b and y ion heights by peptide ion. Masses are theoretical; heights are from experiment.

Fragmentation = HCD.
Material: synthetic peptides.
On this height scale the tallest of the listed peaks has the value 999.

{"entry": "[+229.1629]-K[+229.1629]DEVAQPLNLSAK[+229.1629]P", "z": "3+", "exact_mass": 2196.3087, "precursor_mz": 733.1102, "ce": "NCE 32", "mz": [116.071, 351.731, 416.252, 465.787, 473.328, 501.305, 534.834, 544.366, 565.335, 587.428, 613.861, 631.398, 670.403, 702.455, 727.424, 744.482, 783.966, 827.482, 831.498, 858.525, 863.001, 930.566, 971.609, 1001.603, 1068.661, 1129.662, 1196.720], "i": [20, 100, 120, 90, 100, 220, 50, 100, 999, 20, 140, 300, 230, 30, 579, 130, 110, 30, 20, 180, 10, 40, 40, 90, 170, 180, 10], "annotation": ["y1", "b2++", "b3++", "b4++", "y2", "b5++", "y8++", "y3", "b6++", "b1", "b7++", "y4", "b8++", "b2", "b9++", "y5", "b10++", "b11++", "b3", "y6", "b12++", "b4", "y7", "b5", "y8", "b6", "y9"]}

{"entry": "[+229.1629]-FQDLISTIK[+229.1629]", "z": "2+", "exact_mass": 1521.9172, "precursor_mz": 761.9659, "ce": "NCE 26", "mz": [376.276, 377.239, 489.360, 505.297, 590.407, 620.324, 677.440, 733.408, 790.524, 846.492, 903.608, 933.524, 1018.635, 1034.572, 1146.693, 1147.656], "i": [460, 250, 140, 150, 130, 999, 529, 360, 260, 410, 849, 130, 170, 100, 150, 220], "annotation": ["y1", "b1", "y2", "b2", "y3", "b3", "y4", "b4", "y5", "b5", "y6", "b6", "y7", "b7", "y8", "b8"]}

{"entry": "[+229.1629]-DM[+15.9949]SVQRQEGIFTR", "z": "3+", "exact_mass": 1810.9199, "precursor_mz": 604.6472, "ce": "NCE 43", "mz": [175.119, 276.167, 345.197, 423.235, 481.750, 492.233, 503.775, 536.319, 567.804, 579.265, 593.341, 610.301, 617.339, 638.811, 660.855, 678.333, 695.353, 722.383, 806.392, 850.442], "i": [999, 150, 490, 290, 20, 80, 40, 70, 50, 120, 619, 40, 410, 90, 210, 60, 40, 300, 30, 310], "annotation": ["y1", "y2", "b1", "y3", "b6++", "b2", "y8++", "y4", "y9++", "b3", "y5", "b8++", "y10++", "b9++", "y11++", "b4", "b10++", "y6", "b5", "y7"]}

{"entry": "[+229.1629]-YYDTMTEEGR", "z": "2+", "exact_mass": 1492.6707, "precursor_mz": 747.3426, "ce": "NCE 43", "mz": [175.119, 232.140, 361.183, 393.234, 412.184, 490.226, 556.297, 591.273, 671.324, 722.314, 772.371, 823.361, 903.412, 938.388, 1004.460, 1101.452, 1133.502, 1262.545], "i": [529, 999, 430, 500, 20, 80, 150, 90, 679, 60, 360, 420, 140, 60, 50, 70, 40, 10], "annotation": ["y1", "y2", "y3", "b1", "y7++", "y4", "b2", "y5", "b3", "y6", "b4", "y7", "b5", "y8", "b6", "y9", "b7", "b8"]}

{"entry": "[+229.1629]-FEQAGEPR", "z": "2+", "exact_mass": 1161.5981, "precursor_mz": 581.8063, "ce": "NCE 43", "mz": [175.119, 272.172, 377.239, 458.236, 506.281, 529.273, 634.340, 657.331, 705.377, 762.398, 786.374, 891.441], "i": [350, 999, 150, 30, 180, 40, 170, 60, 90, 150, 50, 100], "annotation": ["y1", "y2", "b1", "y4", "b2", "y5", "b3", "y6", "b4", "b5", "y7", "b6"]}

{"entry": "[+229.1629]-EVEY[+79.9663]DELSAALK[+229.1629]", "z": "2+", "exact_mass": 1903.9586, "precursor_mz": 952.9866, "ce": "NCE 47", "mz": [359.213, 376.276, 458.281, 489.360, 560.397, 587.324, 631.434, 718.466, 830.353, 945.380, 1074.423], "i": [999, 470, 420, 120, 120, 380, 60, 80, 70, 260, 120], "annotation": ["b1", "y1", "b2", "y2", "y3", "b3", "y4", "y5", "b4", "b5", "b6"]}

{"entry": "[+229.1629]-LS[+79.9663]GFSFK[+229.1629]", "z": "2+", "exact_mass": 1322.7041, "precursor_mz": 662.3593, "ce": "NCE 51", "mz": [343.254, 376.276, 523.344, 610.376, 757.445, 814.466], "i": [789, 999, 390, 300, 90, 90], "annotation": ["b1", "y1", "y2", "y3", "y4", "y5"]}

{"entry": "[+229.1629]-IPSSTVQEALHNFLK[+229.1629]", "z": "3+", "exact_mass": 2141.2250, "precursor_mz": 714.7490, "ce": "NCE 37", "mz": [343.254, 376.276, 440.307, 444.269, 489.360, 500.811, 600.851, 614.371, 636.428, 664.880, 696.888, 715.419, 750.471, 753.909, 764.938, 808.454, 814.487, 827.444, 851.970, 883.986, 887.530, 900.496, 942.546, 1000.614, 1071.588, 1142.625, 1200.694, 1255.710, 1328.752, 1427.821], "i": [749, 539, 10, 430, 450, 60, 20, 90, 589, 20, 130, 929, 999, 170, 10, 30, 440, 70, 30, 20, 589, 330, 150, 150, 280, 380, 60, 310, 50, 10], "annotation": ["b1", "y1", "b2", "y5++", "y2", "y6++", "y8++", "b4", "y3", "y9++", "b11++", "b5", "y4", "b12++", "y11++", "y12++", "b6", "b13++", "y13++", "b14++", "y5", "y14++", "b7", "y6", "b8", "b9", "y8", "b10", "y9", "y10"]}

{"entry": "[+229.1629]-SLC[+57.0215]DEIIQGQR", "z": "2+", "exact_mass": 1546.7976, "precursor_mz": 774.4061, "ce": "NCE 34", "mz": [175.119, 303.178, 317.202, 360.199, 430.286, 488.258, 590.317, 601.342, 705.344, 714.426, 834.386, 843.468, 947.471, 958.495, 1060.555, 1118.526, 1188.613, 1231.610, 1245.635, 1373.693], "i": [749, 60, 689, 250, 350, 230, 180, 190, 989, 350, 999, 899, 749, 170, 330, 230, 120, 150, 20, 90], "annotation": ["y1", "y2", "b1", "y3", "b2", "y4", "b3", "y5", "b4", "y6", "b5", "y7", "b6", "y8", "b7", "y9", "b8", "y10", "b9", "b10"]}

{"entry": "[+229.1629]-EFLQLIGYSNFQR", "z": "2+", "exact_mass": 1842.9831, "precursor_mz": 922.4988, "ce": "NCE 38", "mz": [175.119, 303.178, 359.213, 450.246, 506.281, 564.289, 619.365, 651.321, 747.424, 814.384, 860.508, 871.406, 973.592, 984.490, 1030.613, 1097.574, 1193.677, 1225.632, 1280.709, 1338.716, 1394.752, 1485.785, 1669.879], "i": [450, 90, 999, 80, 699, 60, 440, 90, 699, 50, 390, 290, 150, 200, 120, 150, 30, 140, 20, 90, 10, 100, 10], "annotation": ["y1", "y2", "b1", "y3", "b2", "y4", "b3", "y5", "b4", "y6", "b5", "y7", "b6", "y8", "b7", "y9", "b8", "y10", "b9", "y11", "b10", "y12", "b12"]}

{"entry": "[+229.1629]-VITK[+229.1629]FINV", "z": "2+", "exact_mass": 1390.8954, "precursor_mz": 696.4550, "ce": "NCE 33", "mz": [232.129, 329.239, 345.213, 442.323, 450.818, 524.352, 543.370, 580.894, 637.915, 849.540, 900.628, 950.587, 1047.697, 1063.671, 1160.781], "i": [50, 440, 10, 210, 240, 549, 70, 999, 709, 80, 20, 150, 20, 260, 10], "annotation": ["y2", "b1", "y3", "b2", "b4++", "b5++", "b3", "b6++", "b7++", "y5", "b4", "y6", "b5", "y7", "b6"]}

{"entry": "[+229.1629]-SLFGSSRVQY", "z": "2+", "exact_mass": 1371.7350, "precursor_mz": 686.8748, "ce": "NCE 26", "mz": [182.081, 310.140, 317.202, 430.286, 482.774, 532.309, 577.355, 596.338, 634.376, 652.341, 721.408, 796.395, 808.440, 943.463, 1056.547, 1063.610], "i": [90, 160, 320, 390, 390, 180, 340, 999, 200, 80, 160, 460, 140, 539, 460, 60], "annotation": ["y1", "y2", "b1", "b2", "b7++", "b8++", "b3", "b9++", "b4", "y5", "b5", "y7", "b6", "y8", "y9", "b8"]}

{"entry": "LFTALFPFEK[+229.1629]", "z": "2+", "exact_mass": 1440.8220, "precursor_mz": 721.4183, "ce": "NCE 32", "mz": [261.160, 362.207, 376.276, 433.245, 448.758, 505.318, 546.329, 652.387, 693.397, 749.440, 896.508, 1009.592, 1080.629, 1181.677], "i": [80, 50, 90, 110, 40, 70, 50, 60, 20, 999, 330, 70, 30, 30], "annotation": ["b2", "b3", "y1", "b4", "y5++", "y2", "b5", "y3", "b6", "y4", "y5", "y6", "y7", "y8"]}

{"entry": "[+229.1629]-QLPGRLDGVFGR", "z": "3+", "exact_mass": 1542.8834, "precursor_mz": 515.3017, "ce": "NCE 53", "mz": [120.081, 175.119, 232.140, 358.229, 379.209, 391.248, 471.313, 478.277, 505.303, 533.814, 535.299, 537.296, 625.387, 650.326, 763.410, 781.488], "i": [959, 450, 100, 999, 90, 50, 390, 30, 130, 40, 390, 20, 40, 70, 50, 20], "annotation": ["immonium F", "y1", "y2", "b1", "y3", "b5++", "b2", "y4", "b7++", "b8++", "y5", "y10++", "b4", "y6", "y7", "b5"]}